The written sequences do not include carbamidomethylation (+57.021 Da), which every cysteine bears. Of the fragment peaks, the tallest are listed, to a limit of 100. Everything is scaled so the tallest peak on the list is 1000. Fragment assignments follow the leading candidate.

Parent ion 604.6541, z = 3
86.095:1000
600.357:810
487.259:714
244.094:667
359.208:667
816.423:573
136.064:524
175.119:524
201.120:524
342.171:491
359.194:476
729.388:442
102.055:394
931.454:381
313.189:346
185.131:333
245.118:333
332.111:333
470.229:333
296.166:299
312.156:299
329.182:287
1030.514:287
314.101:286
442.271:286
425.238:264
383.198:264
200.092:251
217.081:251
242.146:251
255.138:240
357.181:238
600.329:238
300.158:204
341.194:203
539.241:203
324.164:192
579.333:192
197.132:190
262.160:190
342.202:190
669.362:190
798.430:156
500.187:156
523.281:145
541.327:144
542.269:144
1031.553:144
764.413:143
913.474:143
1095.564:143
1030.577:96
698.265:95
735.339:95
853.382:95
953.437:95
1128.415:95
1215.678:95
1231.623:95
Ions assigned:
86.095: Imm-L/I
600.357: y5
487.259: y4
244.094: b3
359.208: y3
816.423: y7
175.119: y1
342.171: y3-NH3
729.388: y6
102.055: Imm-E
931.454: y8
313.189: int(LQA)
185.131: int(AL)
332.111: int(DSE)
470.229: y4-NH3
329.182: a4
1030.514: y9
314.101: int(DSE-H2O)
217.081: int(SE)
357.181: b4
300.158: int(ADL)
341.194: y3-H2O
342.202: int(DLL)
669.362: b7
798.430: y7-H2O
ID: GADLLQALVDSELQPSR
Est. probability: 0.99
Other contenders: none in contention
PTMs: none
Elemental formula: C77H130N22O28
Mass error: -1.1 ppm
Share of listed intensity explained: 59%
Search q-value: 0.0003

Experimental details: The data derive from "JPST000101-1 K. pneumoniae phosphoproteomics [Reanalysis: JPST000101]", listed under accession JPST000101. The sample was sourced from Klebsiella pneumoniae. Sample details: extract: phosphopeptide enrichment. Cleavage enzyme: trypsin. The instrument was TripleTOF 5600.